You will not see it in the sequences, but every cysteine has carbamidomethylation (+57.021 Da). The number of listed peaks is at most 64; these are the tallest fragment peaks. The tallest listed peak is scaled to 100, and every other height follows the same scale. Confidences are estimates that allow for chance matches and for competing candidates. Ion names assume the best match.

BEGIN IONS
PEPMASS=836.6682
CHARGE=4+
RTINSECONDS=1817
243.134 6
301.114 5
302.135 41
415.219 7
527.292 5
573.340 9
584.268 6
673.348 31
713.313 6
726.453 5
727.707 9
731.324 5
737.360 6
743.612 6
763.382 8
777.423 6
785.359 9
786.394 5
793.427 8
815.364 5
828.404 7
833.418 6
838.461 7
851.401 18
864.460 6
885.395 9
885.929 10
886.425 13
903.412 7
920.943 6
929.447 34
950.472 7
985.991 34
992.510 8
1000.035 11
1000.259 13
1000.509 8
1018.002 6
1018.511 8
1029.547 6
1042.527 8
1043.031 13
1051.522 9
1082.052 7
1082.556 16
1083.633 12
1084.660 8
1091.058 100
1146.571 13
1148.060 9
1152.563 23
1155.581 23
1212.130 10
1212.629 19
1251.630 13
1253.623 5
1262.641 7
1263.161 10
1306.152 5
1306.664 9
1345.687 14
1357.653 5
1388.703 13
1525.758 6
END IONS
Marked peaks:
  737.360 y6
  851.401 y7
  950.472 y8
  1051.522 y9
  1152.563 y10
  1251.630 y11
  1388.703 y12
  1525.758 y13
  763.382 y13++
  885.929 y16++
  929.447 y17++
  985.991 y18++
  1042.527 y19++
  1091.058 y20++
  727.707 y20+++
  1155.581 y21++
  1212.130 y22++
  1262.641 y23++
  1306.152 y24++
  302.135 b3
  415.219 b4
  833.418 y15-H2O++
  920.943 y17-NH3++
  1082.052 y20-H2O++
  1082.556 y20-NH3++
  1146.571 y21-H2O++
  1253.623 y23-H2O++
  903.412 b10-H2O
  243.134 EL internal
  886.425 y16++ iso1
  1043.031 y19++ iso1
  1212.629 y22++ iso1
  1306.664 y24++ iso1
Sequences that fit:
1. TAELSGSSSTLEPIISSSAHHVTTVNSTNCKK	99%
Formula: C138H231N41O53S; Precursor error: +2.3 ppm; Bond coverage: 19 of 31; Residues whose order the peaks leave open: T1-E3, S5-S8, S17-A19, S27-K32

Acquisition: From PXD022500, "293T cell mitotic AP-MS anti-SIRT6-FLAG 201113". Sample from Homo sapiens. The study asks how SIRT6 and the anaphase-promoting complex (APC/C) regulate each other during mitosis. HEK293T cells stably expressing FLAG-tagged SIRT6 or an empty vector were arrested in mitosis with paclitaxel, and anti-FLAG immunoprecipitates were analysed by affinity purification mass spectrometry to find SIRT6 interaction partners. The sample: strain: HEK293T; material: cells; treatment: paclitaxel (mitotic arrest); time: mitosis; medium: DMEM with 10% fetal bovine serum; extract: anti-FLAG immunoprecipitation, in-gel digest. Protein cleavage by trypsin. The measurements used Q Exactive HF as the mass spectrometer and HCD for fragmentation.